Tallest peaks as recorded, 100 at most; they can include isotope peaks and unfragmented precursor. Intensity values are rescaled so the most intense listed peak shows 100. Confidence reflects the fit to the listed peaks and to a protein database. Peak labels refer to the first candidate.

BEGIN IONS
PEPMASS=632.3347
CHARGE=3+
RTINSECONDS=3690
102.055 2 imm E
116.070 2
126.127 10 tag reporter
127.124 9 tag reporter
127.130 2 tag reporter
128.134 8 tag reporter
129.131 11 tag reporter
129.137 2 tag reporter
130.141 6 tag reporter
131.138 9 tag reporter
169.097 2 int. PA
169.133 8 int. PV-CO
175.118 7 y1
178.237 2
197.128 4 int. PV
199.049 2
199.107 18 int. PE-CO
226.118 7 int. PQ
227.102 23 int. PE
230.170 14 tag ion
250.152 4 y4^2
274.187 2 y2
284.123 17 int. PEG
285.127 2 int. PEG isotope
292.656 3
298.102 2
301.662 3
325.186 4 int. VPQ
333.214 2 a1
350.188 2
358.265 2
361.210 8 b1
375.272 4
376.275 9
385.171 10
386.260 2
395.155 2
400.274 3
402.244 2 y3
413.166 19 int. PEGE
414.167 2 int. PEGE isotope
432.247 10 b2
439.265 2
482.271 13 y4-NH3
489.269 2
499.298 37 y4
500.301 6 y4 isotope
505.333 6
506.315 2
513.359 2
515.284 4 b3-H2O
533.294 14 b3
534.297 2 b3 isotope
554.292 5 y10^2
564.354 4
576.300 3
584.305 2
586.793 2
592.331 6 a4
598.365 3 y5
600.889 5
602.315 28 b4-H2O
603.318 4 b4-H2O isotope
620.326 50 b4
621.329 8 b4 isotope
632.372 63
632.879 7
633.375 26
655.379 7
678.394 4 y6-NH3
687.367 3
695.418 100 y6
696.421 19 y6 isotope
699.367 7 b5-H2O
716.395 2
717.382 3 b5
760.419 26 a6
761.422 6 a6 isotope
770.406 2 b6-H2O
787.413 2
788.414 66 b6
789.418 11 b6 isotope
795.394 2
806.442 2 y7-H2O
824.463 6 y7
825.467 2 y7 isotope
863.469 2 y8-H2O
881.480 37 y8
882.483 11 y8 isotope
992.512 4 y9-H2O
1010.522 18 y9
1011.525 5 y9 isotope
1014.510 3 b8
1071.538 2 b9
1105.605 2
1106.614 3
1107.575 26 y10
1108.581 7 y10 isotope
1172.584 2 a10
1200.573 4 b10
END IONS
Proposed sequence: [TMT6plex]-MATSPAPEGEPVPQVR [99%]
Elemental formula: C79[13C]4H136N21[15N]O26S; Calculated mass: 1893.9821 Da; Precursor error: +0.1 ppm; Cleavages seen: 15 of 15; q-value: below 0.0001; Residues the ladder does not order: none

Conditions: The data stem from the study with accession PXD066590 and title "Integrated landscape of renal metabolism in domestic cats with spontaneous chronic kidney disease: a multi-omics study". Source species: Felis catus. Sample details: material: kidney cortex. The protease here was trypsin. Instrument = Orbitrap Fusion Lumos.